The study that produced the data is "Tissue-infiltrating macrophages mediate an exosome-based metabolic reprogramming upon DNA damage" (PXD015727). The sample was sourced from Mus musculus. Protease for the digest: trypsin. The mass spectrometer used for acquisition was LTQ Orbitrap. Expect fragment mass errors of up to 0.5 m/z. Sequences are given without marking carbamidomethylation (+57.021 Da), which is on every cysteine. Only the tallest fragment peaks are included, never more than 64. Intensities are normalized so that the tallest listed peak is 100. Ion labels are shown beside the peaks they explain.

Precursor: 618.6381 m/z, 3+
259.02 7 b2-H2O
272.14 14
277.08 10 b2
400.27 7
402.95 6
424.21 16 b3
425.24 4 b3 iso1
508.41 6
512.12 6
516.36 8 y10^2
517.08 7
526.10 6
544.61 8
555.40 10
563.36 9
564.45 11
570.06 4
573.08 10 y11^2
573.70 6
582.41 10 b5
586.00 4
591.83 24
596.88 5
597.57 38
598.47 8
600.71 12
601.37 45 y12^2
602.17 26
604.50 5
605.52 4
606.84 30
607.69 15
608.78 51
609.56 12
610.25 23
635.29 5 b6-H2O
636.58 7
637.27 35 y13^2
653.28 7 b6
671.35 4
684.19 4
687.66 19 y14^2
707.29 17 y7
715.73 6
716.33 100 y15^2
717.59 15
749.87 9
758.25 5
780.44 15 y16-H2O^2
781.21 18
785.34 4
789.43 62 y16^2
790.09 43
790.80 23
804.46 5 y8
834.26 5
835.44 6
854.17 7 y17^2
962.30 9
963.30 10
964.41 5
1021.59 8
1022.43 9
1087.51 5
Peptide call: M[Oxidation]EFGTAGLRAPM[Oxidation]GAGISR
Certainty: very strong, 99%
Modifications: oxidation on M1 and oxidation on M12 | Calculated monoisotopic mass: 1852.8924 Da | Mass error: +0.0 ppm | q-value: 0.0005 | Source protein: Phosphopentomutase (Pgm2, Q7TSV4) | Protein positions: 63-80 | Taxon: Mus musculus | Residues whose order the peaks leave open: R9-A10, M12-R18